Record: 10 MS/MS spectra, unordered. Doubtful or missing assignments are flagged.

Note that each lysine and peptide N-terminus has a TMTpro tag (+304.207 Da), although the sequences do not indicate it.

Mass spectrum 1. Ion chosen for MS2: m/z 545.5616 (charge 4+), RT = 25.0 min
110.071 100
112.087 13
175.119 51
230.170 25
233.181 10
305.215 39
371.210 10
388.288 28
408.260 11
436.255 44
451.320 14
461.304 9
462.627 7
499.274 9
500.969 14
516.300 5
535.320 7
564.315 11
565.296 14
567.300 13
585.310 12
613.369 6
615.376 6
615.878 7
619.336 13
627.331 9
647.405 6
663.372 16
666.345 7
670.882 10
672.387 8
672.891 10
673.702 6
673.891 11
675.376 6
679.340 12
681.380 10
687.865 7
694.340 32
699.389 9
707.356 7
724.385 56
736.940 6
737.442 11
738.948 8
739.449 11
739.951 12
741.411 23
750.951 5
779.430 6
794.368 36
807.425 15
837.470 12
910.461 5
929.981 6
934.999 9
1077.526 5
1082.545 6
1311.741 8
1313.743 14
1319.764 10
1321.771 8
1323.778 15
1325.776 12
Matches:
1. MQN(+0.98)DVKLPQGQRR: leaning, 75%
2. MQ(+0.98)NDVKLPQGQRR: doubtful, 25%
These differ only in where the modification sits.
Peak identities, assuming the first: Imm-R-NH3 = 112.09 | y1+ = 175.12 | whole tag = 305.22 | y6++ = 371.21 | a1+ = 408.26 | b1+ = 436.26 | y9+++ = 462.63 | y4-NH3+ = 499.27 | y10+++ = 500.97 | y4+ = 516.30 | b2+ = 564.32 | PQGQR internal = 567.30 | y5-NH3+ = 627.33 | DVK internal = 647.41 | b6++ = 663.37 | b3+ = 679.34 | y6-NH3+ = 724.39 | y6+ = 741.41 | y10++ = 750.95 | b4+ = 794.37 | y7-NH3+ = 837.47

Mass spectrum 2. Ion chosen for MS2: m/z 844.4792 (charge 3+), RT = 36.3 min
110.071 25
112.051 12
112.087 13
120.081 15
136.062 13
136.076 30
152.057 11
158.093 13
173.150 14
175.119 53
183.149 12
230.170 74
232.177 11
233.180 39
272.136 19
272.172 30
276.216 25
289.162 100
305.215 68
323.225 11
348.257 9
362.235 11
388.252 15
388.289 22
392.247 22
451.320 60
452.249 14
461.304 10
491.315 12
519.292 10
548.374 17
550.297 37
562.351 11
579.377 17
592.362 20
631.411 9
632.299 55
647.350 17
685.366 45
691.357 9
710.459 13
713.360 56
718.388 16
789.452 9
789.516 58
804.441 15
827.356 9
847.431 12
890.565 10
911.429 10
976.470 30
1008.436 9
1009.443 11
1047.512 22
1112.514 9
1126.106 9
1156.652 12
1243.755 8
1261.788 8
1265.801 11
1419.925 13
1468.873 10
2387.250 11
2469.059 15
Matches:
1. M(+15.99)MQAEEAPKTPLQK isolated at M+1: fairly confident, 85%
2. other: doubtful, 15%
Peak identities: whole tag = 305.22 | y1+ = 451.32 | b1+ = 452.25 | b2-CH4SO+ = 519.29 | y2-NH3+ = 562.35 | y2+ = 579.38 | b3-CH4SO+ = 647.35 | y7++ = 710.46 | b4-CH4SO+ = 718.39 | y4+ = 789.52 | b5-CH4SO+ = 847.43 | y5+ = 890.57 | b5+ = 911.43 | b6-CH4SO+ = 976.47 | b7-CH4SO+ = 1047.51 | y7+ = 1419.93

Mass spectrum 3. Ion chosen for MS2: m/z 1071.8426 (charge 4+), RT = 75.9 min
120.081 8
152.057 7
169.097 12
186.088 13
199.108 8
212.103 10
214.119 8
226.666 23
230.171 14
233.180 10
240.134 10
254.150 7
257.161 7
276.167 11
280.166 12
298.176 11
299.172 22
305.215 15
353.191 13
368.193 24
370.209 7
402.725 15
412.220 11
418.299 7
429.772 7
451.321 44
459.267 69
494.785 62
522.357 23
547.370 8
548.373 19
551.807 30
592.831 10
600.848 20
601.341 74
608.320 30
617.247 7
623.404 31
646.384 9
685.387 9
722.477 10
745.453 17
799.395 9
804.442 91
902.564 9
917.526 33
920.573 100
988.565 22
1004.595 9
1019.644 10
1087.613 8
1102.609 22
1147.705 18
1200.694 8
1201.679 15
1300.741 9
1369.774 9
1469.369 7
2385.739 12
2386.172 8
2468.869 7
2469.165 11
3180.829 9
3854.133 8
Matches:
1. DSTPVIANVVSLASAPAAQPTVN(+0.98)SNSVLQGAVPTVTAK: doubtful, 25%
2. DSTPVIANVVSLASAPAAQPTVNSN(+0.98)SVLQGAVPTVTAK: doubtful, 25%
3. DSTPVIANVVSLASAPAAQPTVNSNSVLQGAVPTVTAK isolated at M+1: doubtful, 25%
4. DSTPVIANVVSLASAPAAQ(+0.98)PTVNSNSVLQGAVPTVTAK: doubtful, 5%
5. other: doubtful, 20%
A deamidated peptide is hard to tell from a heavier isotope of the unmodified one.
Peak identities, assuming the first: APA internal = 240.13 | TPV-H2O internal = 280.17 | TPV internal = 298.18 | IAN internal = 299.17 | whole tag = 305.22 | PAAQ internal = 368.19 | LQGA internal = 370.21 | y1+ = 451.32 | y2+ = 522.36 | b3+ = 608.32 | y3+ = 623.40 | y4+ = 722.48 | b5+ = 804.44 | y6-H2O+ = 902.56 | b6+ = 917.53 | y6+ = 920.57 | b7+ = 988.57 | y7+ = 1019.64 | b8+ = 1102.61 | y9+ = 1147.71 | b9+ = 1201.68 | b10+ = 1300.74 | b11-H2O+ = 1369.77

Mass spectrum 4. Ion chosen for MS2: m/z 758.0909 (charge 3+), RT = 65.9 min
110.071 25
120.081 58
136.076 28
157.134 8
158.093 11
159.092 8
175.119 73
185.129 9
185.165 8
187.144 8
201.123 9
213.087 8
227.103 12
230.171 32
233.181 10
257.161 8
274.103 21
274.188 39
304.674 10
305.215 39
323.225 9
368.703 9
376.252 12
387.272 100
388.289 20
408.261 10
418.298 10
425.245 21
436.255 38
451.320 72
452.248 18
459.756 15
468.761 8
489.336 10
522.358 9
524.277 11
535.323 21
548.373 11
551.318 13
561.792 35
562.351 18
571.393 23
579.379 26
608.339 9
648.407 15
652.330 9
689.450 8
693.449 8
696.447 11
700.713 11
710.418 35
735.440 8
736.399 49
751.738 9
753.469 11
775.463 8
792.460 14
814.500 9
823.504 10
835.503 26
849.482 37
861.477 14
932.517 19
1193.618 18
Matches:
1. M(+15.99)VGQLSEGAIAAIMQK isolated at M+1: confident, 99%
Peak identities: SEG internal = 274.10 | whole tag = 305.22 | y1+ = 451.32 | b1+ = 452.25 | b2+ = 551.32 | y2-NH3+ = 562.35 | y2+ = 579.38 | b3+ = 608.34 | y3+ = 710.42 | b4+ = 736.40 | y4+ = 823.50 | b5+ = 849.48 | b9+ = 1193.62

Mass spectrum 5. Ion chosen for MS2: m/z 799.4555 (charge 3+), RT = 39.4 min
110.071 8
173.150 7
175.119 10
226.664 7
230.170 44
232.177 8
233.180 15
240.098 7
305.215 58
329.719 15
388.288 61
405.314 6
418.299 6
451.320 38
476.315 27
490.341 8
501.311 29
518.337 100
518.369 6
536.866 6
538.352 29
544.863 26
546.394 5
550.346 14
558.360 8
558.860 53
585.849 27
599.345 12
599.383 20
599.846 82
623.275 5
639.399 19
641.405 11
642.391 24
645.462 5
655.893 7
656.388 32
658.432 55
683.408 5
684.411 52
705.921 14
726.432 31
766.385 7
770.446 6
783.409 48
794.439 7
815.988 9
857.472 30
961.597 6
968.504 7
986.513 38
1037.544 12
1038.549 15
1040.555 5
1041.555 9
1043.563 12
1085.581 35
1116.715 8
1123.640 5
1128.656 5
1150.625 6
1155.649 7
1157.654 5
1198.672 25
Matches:
1. GRPC(+47.98)KIVEMSTSK: fairly confident, 90%
Peak identities: whole tag = 305.22 | y1+ = 451.32 | a2+ = 490.34 | b2-NH3+ = 501.31 | b2+ = 518.34 | y2+ = 538.35 | KI internal = 546.39 | b5++ = 599.85 | y3+ = 639.40 | KIV internal = 645.46 | b6++ = 656.39 | b7++ = 705.92 | y4+ = 726.43 | b4+ = 766.39 | b8++ = 770.45 | PC(+47.98)KI internal = 794.44 | y9++ = 815.99 | y5+ = 857.47 | y6-H2O+ = 968.50 | y6+ = 986.51 | y7+ = 1085.58 | precursor++ = 1198.67

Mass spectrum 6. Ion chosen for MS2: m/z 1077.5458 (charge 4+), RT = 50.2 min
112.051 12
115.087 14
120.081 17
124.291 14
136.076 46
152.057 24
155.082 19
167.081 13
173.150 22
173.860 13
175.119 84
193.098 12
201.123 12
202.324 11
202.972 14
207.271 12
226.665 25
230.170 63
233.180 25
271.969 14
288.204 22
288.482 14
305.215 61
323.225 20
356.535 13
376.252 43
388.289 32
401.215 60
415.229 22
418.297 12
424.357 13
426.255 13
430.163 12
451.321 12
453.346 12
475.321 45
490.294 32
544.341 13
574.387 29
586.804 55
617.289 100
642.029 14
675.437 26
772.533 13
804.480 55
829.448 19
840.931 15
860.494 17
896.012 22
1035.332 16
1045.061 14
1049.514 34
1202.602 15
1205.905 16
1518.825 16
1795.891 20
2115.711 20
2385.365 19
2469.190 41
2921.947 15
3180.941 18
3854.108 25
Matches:
1. AVVTEPAKGEEAFQMSEVDEESGLKDSEPER isolated at M+1: leaning, 75%
2. AVVTEPAKGEEAFQ(+0.98)MSEVDEESGLKDSEPER: doubtful, 15%
A deamidated peptide is hard to tell from a heavier isotope of the unmodified one.
Peak identities, assuming the first: Imm-F = 120.08 | y1+ = 175.12 | whole tag = 305.22 | b1+ = 376.25 | y3+ = 401.22 | b2+ = 475.32 | b3+ = 574.39 | y5+ = 617.29 | b4+ = 675.44 | b5+ = 804.48 | b11++ = 860.49 | b12++ = 896.01

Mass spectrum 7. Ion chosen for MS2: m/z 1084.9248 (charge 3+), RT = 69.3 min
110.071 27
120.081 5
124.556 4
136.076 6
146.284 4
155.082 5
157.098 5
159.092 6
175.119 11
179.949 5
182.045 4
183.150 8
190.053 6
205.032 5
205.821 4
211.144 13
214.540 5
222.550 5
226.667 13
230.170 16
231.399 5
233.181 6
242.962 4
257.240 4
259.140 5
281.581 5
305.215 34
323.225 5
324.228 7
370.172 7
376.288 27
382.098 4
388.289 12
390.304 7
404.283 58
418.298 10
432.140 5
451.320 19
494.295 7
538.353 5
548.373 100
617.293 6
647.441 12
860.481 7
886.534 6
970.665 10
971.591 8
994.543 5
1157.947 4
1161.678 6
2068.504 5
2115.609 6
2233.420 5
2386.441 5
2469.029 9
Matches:
1. VPGSQLTLGYMEEHGFTEPILVPK isolated at M+2: fairly confident, 90%
Peak identities: Imm-H = 110.07 | Imm-F = 120.08 | Imm-Y = 136.08 | PG internal = 155.08 | PI-CO internal = 183.15 | PI internal = 211.14 | whole tag = 305.22 | y3++ = 324.23 | PGSQ internal = 370.17 | a1+ = 376.29 | b1+ = 404.28 | y1+ = 451.32 | y2+ = 548.37 | y3+ = 647.44 | b6+ = 886.53 | y6+ = 970.67

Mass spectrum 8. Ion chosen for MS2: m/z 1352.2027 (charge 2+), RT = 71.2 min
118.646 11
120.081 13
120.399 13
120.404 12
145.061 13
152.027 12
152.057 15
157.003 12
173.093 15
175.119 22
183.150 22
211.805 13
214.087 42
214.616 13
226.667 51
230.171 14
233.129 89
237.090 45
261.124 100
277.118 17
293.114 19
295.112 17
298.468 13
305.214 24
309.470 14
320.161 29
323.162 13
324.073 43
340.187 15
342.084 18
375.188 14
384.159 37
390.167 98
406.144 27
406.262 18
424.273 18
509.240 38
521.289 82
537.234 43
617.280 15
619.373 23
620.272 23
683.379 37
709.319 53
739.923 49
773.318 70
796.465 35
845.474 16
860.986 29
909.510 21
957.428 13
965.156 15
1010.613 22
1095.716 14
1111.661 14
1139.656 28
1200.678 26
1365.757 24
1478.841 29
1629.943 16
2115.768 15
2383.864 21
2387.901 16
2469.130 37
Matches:
1. TN(+0.98)GKEPELLEPIPYEFM(+15.99)A: confident, 99%
Peak identities: Imm-F = 120.08 | y2-CH4SO+ = 173.09 | y2+ = 237.09 | whole tag = 305.21 | y3-CH4SO+ = 320.16 | PEL internal = 340.19 | y3+ = 384.16 | PYE internal = 390.17 | b1+ = 406.26 | b2+ = 521.29 | PYEF internal = 537.23 | GKE internal = 619.37 | y6-CH4SO+ = 709.32 | y6+ = 773.32 | b9++ = 796.47 | b10++ = 860.99 | b11++ = 909.51 | b4+ = 1010.61 | a5+ = 1111.66 | b5+ = 1139.66 | b7+ = 1365.76 | b8+ = 1478.84

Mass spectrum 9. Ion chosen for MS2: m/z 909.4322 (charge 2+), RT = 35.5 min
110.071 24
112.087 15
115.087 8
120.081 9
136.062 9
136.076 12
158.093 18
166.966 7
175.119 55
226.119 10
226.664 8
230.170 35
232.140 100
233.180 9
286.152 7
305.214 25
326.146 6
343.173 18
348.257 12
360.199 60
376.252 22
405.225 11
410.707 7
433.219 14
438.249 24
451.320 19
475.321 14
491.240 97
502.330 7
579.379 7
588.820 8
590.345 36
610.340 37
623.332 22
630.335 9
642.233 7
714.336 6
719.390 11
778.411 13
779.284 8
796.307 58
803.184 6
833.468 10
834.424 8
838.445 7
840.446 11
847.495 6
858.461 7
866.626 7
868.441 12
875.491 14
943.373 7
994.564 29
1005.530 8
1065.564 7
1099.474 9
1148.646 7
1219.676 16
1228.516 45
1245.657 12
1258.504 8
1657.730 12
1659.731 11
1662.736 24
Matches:
1. AVDERFPGC(+47.98)MQGR: fairly confident, 90%
Peak identities: Imm-R-NH3 = 112.09 | Imm-F = 120.08 | y1-NH3+ = 158.09 | y1+ = 175.12 | y2+ = 232.14 | ER internal = 286.15 | whole tag = 305.21 | y3-NH3+ = 343.17 | a1+ = 348.26 | y3+ = 360.20 | b1+ = 376.25 | ERF internal = 433.22 | b2+ = 475.32 | y4+ = 491.24 | b8++ = 588.82 | b3+ = 590.35 | y5+ = 642.23 | b4+ = 719.39 | y7-NH3+ = 779.28 | y7+ = 796.31 | a5+ = 847.50 | b5-NH3+ = 858.46 | b5+ = 875.49 | y8+ = 943.37 | b6-NH3+ = 1005.53 | y9+ = 1099.47 | y10+ = 1228.52

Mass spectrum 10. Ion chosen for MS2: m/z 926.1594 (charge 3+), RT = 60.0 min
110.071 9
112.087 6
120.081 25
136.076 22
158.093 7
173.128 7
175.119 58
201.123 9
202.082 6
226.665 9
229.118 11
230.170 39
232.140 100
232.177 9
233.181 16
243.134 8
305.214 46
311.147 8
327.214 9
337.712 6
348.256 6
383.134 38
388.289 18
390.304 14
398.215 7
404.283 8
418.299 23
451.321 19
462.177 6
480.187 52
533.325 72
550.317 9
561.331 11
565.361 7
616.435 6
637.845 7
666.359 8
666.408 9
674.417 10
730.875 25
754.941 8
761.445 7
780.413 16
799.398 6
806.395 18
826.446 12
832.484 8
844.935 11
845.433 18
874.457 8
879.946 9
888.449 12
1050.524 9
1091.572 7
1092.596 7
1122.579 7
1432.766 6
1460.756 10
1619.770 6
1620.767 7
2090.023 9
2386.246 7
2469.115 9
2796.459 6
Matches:
1. LDPTGTFEKEMIGRIPC(+47.98)GR: fairly confident, 90%
Peak identities: Imm-R-NH3 = 112.09 | Imm-F = 120.08 | y1-NH3+ = 158.09 | y1+ = 175.12 | y2+ = 232.14 | whole tag = 305.21 | IGR internal = 327.21 | y3+ = 383.13 | a1+ = 390.30 | b1+ = 418.30 | y4-H2O+ = 462.18 | y4+ = 480.19 | b2+ = 533.33 | y7+ = 806.40 | y9+ = 1050.52 | b14++ = 1092.60 | y17++ = 1122.58

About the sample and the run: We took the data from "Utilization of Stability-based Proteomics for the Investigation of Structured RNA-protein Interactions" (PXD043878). Species sampled: Homo sapiens. Experimental condition: strain: LNCaP; material: nuclear lysate. Protease for the digest: trypsin. Fragmentation: HCD; instrument: Orbitrap Exploris 480.